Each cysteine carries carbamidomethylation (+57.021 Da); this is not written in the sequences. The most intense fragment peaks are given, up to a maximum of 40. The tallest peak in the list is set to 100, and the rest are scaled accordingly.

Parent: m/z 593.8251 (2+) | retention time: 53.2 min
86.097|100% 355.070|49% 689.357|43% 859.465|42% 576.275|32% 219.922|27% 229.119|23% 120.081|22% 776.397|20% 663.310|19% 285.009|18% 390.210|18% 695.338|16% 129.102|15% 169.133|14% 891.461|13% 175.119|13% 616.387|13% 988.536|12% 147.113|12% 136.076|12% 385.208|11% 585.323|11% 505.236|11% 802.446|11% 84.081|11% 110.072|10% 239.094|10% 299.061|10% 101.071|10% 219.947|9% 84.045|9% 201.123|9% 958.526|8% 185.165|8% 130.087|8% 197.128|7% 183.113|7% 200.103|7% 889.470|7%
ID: LDVGLIADSQR, probability 99%
Calculated monoisotopic mass: 1185.6354 Da
Matched intensity: 48%
Bond coverage: 8 of 10
Protein's organism: Drosophila melanogaster
Residues the ladder does not order: L1-D2, S9-Q10
Labelled peaks: {"84.05": "immonium Q-NH3", "86.10": "immonium L/I", "101.07": "immonium Q", "175.12": "y1", "201.12": "a2", "229.12": "b2", "385.21": "b4", "390.21": "y3", "505.24": "y4", "576.28": "y5", "689.36": "y6", "802.45": "y7", "859.47": "y8", "958.53": "y9"}

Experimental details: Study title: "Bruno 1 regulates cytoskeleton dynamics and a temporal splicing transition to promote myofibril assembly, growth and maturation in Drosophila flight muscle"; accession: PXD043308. Sample species: Drosophila melanogaster. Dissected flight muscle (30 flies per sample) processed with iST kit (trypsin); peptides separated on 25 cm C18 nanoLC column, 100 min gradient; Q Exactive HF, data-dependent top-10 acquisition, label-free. Conditions of this sample: material: flight muscle. Peptides were produced with trypsin as the protease. Measured on Q Exactive HF (HCD).